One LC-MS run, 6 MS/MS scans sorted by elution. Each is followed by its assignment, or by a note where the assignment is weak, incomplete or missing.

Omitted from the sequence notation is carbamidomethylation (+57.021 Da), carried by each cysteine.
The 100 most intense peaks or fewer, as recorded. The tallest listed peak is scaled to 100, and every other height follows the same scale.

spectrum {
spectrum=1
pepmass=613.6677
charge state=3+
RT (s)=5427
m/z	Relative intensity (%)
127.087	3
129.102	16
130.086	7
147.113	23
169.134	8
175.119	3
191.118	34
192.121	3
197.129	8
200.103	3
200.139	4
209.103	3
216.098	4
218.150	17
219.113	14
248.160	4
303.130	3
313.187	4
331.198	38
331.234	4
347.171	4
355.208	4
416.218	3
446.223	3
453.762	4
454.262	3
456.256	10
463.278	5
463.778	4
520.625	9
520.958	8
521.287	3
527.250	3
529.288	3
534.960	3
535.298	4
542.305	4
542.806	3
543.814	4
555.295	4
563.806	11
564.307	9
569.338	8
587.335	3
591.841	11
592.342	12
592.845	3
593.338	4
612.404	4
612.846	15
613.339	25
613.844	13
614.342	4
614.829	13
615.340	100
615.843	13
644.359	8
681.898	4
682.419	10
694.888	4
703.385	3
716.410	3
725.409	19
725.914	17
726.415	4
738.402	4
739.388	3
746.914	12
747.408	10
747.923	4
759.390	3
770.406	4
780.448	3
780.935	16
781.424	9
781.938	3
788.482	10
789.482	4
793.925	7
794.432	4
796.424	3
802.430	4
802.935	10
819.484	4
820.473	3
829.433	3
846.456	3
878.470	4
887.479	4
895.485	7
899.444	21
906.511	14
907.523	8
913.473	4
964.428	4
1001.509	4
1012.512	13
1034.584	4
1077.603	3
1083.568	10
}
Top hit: [+43.0058]-FAQSTNLKSHILTHAK, probability 0.75; FAQSTNLK[+43.0058]SHILTHAK, probability 0.20
Fragment annotation for the leading candidate:
129.102  y1-H2O
130.086  y1-NH3
147.113  y1
200.139  y2-H2O
218.150  y2
303.130  int(STN)
355.208  y3
453.762  y8++
454.262  y8++ isotope
456.256  y4
569.338  y5
681.898  y12++
682.419  y6
716.410  y13-H2O++
725.409  y13++
725.914  y13++ isotope
726.415  y13++ 2nd isotope
780.448  y14-H2O++
780.935  y14-NH3++
802.430  b14-H2O++
819.484  y7
906.511  y8

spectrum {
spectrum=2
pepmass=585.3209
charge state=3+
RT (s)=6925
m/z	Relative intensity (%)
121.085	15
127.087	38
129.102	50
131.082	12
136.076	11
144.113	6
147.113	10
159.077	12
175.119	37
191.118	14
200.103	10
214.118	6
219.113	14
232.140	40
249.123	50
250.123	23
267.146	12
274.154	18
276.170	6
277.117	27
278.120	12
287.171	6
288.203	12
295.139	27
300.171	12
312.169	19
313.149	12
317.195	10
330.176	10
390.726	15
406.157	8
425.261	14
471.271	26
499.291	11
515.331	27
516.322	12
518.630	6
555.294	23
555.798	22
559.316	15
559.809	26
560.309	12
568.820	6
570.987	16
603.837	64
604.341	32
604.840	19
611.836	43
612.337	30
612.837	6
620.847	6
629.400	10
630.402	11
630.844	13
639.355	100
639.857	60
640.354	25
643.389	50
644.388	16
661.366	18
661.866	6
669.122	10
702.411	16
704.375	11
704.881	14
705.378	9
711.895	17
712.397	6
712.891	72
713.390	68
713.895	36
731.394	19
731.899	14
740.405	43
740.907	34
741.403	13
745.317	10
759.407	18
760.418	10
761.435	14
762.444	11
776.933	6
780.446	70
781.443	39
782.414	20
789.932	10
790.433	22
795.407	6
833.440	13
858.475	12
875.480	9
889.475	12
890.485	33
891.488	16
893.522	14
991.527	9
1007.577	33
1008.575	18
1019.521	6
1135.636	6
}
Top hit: [+43.0058]-ASKFAAQNLHQNLIR, probability 0.98
Chemical formula: C76H124N26O22
Theoretical neutral mass: 1752.9384 Da
Explained intensity: 47%
Backbone bonds with an ion: 12 of 14
Fragment annotation:
175.119  y1
288.203  y2
312.169  b3-H2O
313.149  b3-NH3
330.176  b3
390.726  y6++
515.331  y4
559.809  y9-NH3++
560.309  y9-NH3++ isotope
603.837  y10++
604.341  y10++ isotope
604.840  y10++ 2nd isotope
630.844  y11-NH3++
639.355  y11++
639.857  y11++ isotope
640.354  y11++ 2nd isotope
643.389  y5
644.388  y5 isotope
704.375  y12-NH3++
704.881  y12-NH3++ isotope
705.378  y12-NH3++ 2nd isotope
712.891  y12++
713.390  y12++ isotope
713.895  y12++ 2nd isotope
776.933  y13++
780.446  y6
781.443  y6 isotope
790.433  b14++
893.522  y7
1007.577  y8
1008.575  y8 isotope
1135.636  y9

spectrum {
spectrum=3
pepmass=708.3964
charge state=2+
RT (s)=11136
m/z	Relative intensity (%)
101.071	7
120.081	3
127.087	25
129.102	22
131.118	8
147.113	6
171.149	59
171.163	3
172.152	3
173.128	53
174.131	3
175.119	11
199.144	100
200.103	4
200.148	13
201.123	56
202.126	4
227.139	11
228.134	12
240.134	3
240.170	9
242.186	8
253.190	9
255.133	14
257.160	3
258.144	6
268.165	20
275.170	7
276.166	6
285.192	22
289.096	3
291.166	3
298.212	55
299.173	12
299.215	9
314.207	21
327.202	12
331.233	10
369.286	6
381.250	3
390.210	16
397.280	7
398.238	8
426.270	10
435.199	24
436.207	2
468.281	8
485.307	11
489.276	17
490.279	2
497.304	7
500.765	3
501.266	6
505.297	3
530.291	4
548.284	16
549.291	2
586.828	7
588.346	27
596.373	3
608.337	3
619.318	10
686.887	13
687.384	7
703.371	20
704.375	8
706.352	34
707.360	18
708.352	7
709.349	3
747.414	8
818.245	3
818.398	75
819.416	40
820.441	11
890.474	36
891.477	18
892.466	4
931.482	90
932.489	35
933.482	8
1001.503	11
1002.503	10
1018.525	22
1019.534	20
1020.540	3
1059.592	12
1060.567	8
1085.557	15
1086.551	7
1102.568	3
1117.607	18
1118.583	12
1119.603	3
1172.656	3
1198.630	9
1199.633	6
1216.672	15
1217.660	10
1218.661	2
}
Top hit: VVVVQAISALCQK as its M+1 isotope, probability 0.90
Chemical formula: C62H111N17O18S
Theoretical neutral mass: 1413.8014 Da
Explained intensity: 42%
Backbone bonds with an ion: 11 of 12
Fragment annotation:
101.071  imm Q
129.102  y1-H2O
147.113  y1
171.149  a2
172.152  a2 isotope
199.144  b2
200.148  b2 isotope
257.160  y2-H2O
258.144  y2-NH3
275.170  y2
298.212  b3
299.173  int(VQA)
299.215  b3 isotope
327.202  int(VVQ)
369.286  a4
397.280  b4
398.238  int(VVQA)
426.270  int(VVVQ)
435.199  y3
500.765  y9-H2O++
501.266  y9-H2O++ isotope
548.284  y4
549.291  y4 isotope
596.373  b6
619.318  y5
706.352  y6
707.360  y6 isotope
890.474  y8
891.477  y8 isotope
1001.503  y9-NH3
1002.503  y9-NH3 isotope
1018.525  y9
1019.534  y9 isotope
1020.540  y9 2nd isotope
1117.607  y10
1216.672  y11

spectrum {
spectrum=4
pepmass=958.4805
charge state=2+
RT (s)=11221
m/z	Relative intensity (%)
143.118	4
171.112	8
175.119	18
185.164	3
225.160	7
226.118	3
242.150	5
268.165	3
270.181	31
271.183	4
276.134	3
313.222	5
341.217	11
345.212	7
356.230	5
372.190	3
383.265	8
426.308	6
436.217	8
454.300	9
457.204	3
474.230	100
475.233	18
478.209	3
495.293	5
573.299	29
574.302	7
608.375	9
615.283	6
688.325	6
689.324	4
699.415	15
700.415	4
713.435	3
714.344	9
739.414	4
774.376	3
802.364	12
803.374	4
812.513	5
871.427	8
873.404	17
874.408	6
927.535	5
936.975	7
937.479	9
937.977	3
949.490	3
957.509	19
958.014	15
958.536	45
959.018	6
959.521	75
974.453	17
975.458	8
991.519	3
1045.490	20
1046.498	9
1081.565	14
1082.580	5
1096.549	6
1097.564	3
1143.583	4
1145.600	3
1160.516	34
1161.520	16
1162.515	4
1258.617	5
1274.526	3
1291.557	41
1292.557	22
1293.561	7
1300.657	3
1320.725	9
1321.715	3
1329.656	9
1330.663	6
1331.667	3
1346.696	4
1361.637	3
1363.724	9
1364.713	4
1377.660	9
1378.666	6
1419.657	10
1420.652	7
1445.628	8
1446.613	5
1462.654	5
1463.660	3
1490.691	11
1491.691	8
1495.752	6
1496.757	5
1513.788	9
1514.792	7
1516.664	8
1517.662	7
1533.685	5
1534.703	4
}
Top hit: GLVIAK[+43.0058]MDATANDVPSDR, probability 0.99
Chemical formula: C79H134N24O29S
Theoretical neutral mass: 1914.9469 Da
Explained intensity: 53%
Backbone bonds with an ion: 14 of 17
Fragment annotation:
143.118  a2
171.112  b2
175.119  y1
270.181  b3
271.183  b3 isotope
356.230  int(IAK[+43.0058])
383.265  b4
426.308  a5
454.300  b5
457.204  y4-NH3
474.230  y4
475.233  y4 isotope
573.299  y5
574.302  y5 isotope
608.375  b6-NH3
688.325  y6
689.324  y6 isotope
739.414  b7-NH3
802.364  y7
803.374  y7 isotope
871.427  b17++
873.404  y8
874.408  y8 isotope
974.453  y9
975.458  y9 isotope
1045.490  y10
1046.498  y10 isotope
1160.516  y11
1161.520  y11 isotope
1162.515  y11 2nd isotope
1274.526  y12-NH3
1291.557  y12
1292.557  y12 isotope
1293.561  y12 2nd isotope
1445.628  y13-NH3
1462.654  y13
1463.660  y13 isotope
1516.664  y14-NH3
1517.662  y14-NH3 isotope
1533.685  y14

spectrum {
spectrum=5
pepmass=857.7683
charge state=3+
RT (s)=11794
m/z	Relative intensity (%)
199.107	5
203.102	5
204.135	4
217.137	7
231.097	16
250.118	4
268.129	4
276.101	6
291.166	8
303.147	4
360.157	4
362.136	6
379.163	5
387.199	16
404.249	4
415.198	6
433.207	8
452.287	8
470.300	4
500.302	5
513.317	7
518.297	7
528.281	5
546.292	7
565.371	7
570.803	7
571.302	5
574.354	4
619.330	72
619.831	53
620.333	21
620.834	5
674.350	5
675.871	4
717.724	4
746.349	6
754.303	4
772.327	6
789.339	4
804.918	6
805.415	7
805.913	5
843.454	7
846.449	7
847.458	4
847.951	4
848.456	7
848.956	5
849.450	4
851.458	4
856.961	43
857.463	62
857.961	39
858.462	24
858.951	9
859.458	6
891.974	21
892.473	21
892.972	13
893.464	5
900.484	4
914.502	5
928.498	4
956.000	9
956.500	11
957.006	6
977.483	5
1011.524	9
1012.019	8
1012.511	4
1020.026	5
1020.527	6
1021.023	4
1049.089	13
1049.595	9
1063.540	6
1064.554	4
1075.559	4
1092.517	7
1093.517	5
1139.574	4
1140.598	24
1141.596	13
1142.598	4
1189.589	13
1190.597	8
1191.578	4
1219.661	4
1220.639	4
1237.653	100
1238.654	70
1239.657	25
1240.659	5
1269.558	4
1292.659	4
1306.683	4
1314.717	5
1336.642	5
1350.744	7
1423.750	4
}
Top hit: [+43.0058]-TEMKQGAPTSFLPPEASQLKPDR, probability 0.60; TEMK[+43.0058]QGAPTSFLPPEASQLKPDR, probability 0.35
Fragment annotation for the leading candidate:
199.107  int(PT)
387.199  y3
433.207  int(PTSF)
546.292  int(PTSFL)
570.803  y10++
571.302  y10++ isotope
619.330  y11++
619.831  y11++ isotope
620.333  y11++ 2nd isotope
620.834  y11++ 3rd isotope
675.871  y12++
772.327  b7-NH3
843.454  y7
891.974  y16++
892.473  y16++ isotope
892.972  y16++ 2nd isotope
914.502  y8
956.000  y18++
956.500  y18++ isotope
957.006  y18++ 2nd isotope
1011.524  y19-NH3++
1012.019  y19-NH3++ isotope
1012.511  y19-NH3++ 2nd isotope
1020.026  y19++
1020.527  y19++ isotope
1021.023  y19++ 2nd isotope
1075.559  y20-NH3++
1140.598  y10
1141.596  y10 isotope
1142.598  y10 2nd isotope
1220.639  y11-NH3
1237.653  y11
1238.654  y11 isotope
1239.657  y11 2nd isotope
1240.659  y11 3rd isotope
1350.744  y12

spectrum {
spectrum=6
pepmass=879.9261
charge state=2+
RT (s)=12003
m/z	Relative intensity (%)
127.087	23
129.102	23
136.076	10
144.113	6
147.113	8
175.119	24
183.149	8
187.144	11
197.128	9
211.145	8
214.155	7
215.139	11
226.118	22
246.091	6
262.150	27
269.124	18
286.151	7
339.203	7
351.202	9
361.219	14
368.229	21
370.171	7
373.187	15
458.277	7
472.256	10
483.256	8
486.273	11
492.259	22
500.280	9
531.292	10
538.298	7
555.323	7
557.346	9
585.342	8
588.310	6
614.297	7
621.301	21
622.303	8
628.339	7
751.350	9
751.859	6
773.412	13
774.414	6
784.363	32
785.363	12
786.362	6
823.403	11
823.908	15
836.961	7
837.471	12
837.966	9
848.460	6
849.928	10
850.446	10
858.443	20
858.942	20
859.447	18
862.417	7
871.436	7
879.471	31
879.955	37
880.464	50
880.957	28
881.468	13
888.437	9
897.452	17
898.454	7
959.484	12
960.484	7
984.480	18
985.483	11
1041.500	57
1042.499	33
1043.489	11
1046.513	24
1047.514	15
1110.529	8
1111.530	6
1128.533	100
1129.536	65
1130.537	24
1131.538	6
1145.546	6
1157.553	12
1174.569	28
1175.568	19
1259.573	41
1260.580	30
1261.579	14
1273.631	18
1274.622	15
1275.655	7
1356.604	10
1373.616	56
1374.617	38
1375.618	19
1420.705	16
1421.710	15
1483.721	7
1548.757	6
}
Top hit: [+43.0058]-LTKNMSGSLYEMVSR, probability 0.95
Chemical formula: C73H123N21O25S2
Theoretical neutral mass: 1757.8440 Da
Explained intensity: 49%
Backbone bonds with an ion: 12 of 14
Fragment annotation:
129.102  a1
136.076  imm Y
175.119  y1
246.091  int(NM)
262.150  y2
361.219  y3
368.229  b3-H2O
483.256  b4-NH3
492.259  y4
500.280  b4
614.297  b5-NH3
621.301  y5
622.303  y5 isotope
784.363  y6
785.363  y6 isotope
786.362  y6 2nd isotope
897.452  y7
898.454  y7 isotope
984.480  y8
985.483  y8 isotope
1041.500  y9
1042.499  y9 isotope
1110.529  y10-H2O
1111.530  y10-H2O isotope
1128.533  y10
1129.536  y10 isotope
1130.537  y10 2nd isotope
1131.538  y10 3rd isotope
1259.573  y11
1260.580  y11 isotope
1261.579  y11 2nd isotope
1373.616  y12
1374.617  y12 isotope
1375.618  y12 2nd isotope

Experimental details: Taxonomy: Homo sapiens. Cleavage enzyme: trypsin. Precursor fragmentation: HCD.